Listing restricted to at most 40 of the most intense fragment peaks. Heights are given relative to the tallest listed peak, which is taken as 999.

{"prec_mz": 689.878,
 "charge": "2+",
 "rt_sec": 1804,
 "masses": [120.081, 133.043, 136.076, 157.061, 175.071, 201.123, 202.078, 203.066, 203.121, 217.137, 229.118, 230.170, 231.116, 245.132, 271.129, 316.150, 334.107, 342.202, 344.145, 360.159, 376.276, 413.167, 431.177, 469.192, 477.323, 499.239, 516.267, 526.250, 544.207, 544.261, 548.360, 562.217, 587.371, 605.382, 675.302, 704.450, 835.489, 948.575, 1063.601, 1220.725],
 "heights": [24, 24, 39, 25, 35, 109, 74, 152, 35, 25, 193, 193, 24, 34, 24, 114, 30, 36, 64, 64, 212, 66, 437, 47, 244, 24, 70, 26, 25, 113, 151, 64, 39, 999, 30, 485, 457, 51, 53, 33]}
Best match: SDIDIMVGATK(tmt), fair, 80% or SDLDIMVGATK(tmt), speculative, 15%
Fragment ions, assuming the first:
175.071,a2
201.123,int DI-CO
203.066,b2
203.121,int MV-CO
217.137,int IM-CO
229.118,int DI
230.170,tag ion
231.116,int MV
245.132,int IM
316.150,b3
342.202,int IDI
344.145,int DID
360.159,int DIM
376.276,y1
413.167,b4-H2O
431.177,b4
477.323,y2
516.267,a5
526.250,b5-H2O
544.261,b5
548.360,y3
587.371,y4-H2O
605.382,y4
675.302,b6
704.450,y5
835.489,y6
948.575,y7
1063.601,y8

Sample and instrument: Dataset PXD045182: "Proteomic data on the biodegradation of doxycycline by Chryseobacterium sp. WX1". The sample under study is from Chryseobacterium sp. P567. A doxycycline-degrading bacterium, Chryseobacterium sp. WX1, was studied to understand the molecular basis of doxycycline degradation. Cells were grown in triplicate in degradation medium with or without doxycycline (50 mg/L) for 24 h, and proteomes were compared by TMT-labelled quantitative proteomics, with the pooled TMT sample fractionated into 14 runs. Proteins were subjected to digestion with trypsin. Precursors were fragmented using HCD; instrument: Orbitrap Exploris 480.